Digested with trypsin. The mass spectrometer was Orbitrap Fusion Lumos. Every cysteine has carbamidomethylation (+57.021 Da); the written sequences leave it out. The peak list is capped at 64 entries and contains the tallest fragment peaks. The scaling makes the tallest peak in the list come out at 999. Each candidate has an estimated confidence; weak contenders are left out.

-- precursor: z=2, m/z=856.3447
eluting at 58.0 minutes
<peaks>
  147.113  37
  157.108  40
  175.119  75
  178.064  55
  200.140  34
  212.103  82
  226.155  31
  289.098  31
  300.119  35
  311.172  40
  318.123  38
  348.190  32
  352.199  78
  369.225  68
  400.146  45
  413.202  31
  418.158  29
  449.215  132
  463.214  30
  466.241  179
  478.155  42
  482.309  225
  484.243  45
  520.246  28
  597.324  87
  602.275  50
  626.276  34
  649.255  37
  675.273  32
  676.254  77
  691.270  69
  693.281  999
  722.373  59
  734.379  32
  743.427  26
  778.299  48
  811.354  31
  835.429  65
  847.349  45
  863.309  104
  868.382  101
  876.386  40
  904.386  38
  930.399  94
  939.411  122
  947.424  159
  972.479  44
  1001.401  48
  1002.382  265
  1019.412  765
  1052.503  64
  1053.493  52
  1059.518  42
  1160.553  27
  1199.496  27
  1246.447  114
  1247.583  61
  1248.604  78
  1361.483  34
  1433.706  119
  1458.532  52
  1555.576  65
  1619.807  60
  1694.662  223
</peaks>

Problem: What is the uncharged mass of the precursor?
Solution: Neutral mass = 2 × (m/z − 1.00728) = 1710.675 Da.

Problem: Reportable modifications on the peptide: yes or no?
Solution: Nope.

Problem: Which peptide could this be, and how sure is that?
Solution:
- RPPDFCMDPTCCR (0.99)

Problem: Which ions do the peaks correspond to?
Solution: y5 = 693.281 | b8 = 1019.412 | b8-NH3 = 1002.382 | b4 = 466.241 | b4-NH3 = 449.215 | y9 = 1246.447 | y5-NH3 = 676.254 | y1 = 175.119 | y12 = 1555.576 | y11 = 1458.532 | b8-H2O = 1001.401 | y12^2+ = 778.299 | p-H2O^2+ = 847.349 | y3-NH3 = 478.155 | a7 = 876.386 | y1-H2O = 157.108 | b7 = 904.386 | y2-NH3 = 318.123 | y10 = 1361.483 | y5-H2O = 675.273 | b10-H2O = 1199.496
Apparently also in the isolation window: MSGECAPNVSVSVSTSHTTISGGGSR [z=3] - y6 = 520.246 | y8 = 734.379 | y9 = 835.429 | y11 = 1059.518 | y15 = 1433.706 | y17 = 1619.807